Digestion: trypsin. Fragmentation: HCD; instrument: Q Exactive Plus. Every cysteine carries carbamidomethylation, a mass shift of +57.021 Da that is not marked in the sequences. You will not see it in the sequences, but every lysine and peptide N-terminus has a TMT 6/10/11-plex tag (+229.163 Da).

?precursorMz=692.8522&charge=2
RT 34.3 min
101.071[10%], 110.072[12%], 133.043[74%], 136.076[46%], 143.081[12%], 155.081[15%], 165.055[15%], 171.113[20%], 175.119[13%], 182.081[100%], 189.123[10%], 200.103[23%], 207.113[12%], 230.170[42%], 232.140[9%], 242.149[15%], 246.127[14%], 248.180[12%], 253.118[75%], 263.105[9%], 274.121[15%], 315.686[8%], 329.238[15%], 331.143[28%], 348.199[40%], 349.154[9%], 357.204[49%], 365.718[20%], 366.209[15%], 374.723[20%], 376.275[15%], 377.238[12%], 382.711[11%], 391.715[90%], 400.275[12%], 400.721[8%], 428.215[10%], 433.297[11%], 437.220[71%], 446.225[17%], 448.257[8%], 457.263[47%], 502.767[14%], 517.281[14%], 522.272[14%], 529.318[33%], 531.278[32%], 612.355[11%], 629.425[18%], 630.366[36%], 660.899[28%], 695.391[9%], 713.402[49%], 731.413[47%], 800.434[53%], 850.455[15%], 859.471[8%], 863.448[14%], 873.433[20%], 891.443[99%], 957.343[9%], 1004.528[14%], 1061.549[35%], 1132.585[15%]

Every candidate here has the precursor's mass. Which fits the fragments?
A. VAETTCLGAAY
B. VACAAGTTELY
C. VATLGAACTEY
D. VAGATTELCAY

Choice A (VAETTCLGAAY).

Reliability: confident
Peak assignments:
| m/z | ion |
|---|---|
| 133.04 | immonium C(cam) |
| 136.08 | immonium Y |
| 182.08 | y1 |
| 200.10 | int. GAA |
| 230.17 | intact tag |
| 242.15 | int. LGA |
| 253.12 | y2 |
| 329.24 | b1 |
| 331.14 | int. CLG |
| 400.28 | b2 |
| 529.32 | b3 |
| 612.36 | b4-H2O |
| 630.37 | b4 |
| 713.40 | b5-H2O |
| 731.41 | b5 |
| 863.45 | a6 |
| 873.43 | b6-H2O |
| 891.44 | b6 |
| 1004.53 | b7 |
| 1061.55 | b8 |
| 1132.59 | b9 |